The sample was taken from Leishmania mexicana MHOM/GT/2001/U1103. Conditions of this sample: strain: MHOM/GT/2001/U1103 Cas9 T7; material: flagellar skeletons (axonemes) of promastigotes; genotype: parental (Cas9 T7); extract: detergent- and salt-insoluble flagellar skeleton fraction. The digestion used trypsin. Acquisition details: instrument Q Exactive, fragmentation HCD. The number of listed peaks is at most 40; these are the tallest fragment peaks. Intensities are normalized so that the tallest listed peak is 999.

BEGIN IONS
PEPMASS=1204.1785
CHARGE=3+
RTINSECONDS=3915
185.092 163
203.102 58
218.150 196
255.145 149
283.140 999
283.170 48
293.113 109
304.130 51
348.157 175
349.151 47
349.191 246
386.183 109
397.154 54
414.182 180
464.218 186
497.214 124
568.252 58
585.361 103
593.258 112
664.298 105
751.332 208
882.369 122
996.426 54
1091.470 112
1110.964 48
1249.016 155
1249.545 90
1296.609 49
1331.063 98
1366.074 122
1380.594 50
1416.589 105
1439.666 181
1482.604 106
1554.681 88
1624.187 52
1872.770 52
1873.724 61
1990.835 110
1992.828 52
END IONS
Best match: TTYPGQMTAYEFTEFC[Carbamidomethyl]EDNRSSLMSAEDMAK, very strong
Theoretical neutral mass: 3609.5044 Da
Mass error: +2.6 ppm
Protein: I/6 autoantigen-like protein (LMXM_22_1460, E9AVX8)
Location: 51-81
Fragment ions:
- PGQ internal, 283.140
- y(3), 349.191
- y(7), 751.332
- y(2), 218.150
- y(4), 464.218
- y(13), 1439.666
- PGQM internal, 414.182
- b(3)-18, 348.157
- b(2)-18, 185.092
- y(21)^2, 1249.016
- y(23)^2, 1366.074
- y(8), 882.369
- y(5), 593.258
- y(17), 1990.835
- YE internal, 293.113
- y(6), 664.298
- y(24)^2, 1416.589
- y(14), 1554.681
- b(2), 203.102
- MTA internal, 304.130
- y(19)^2, 1110.964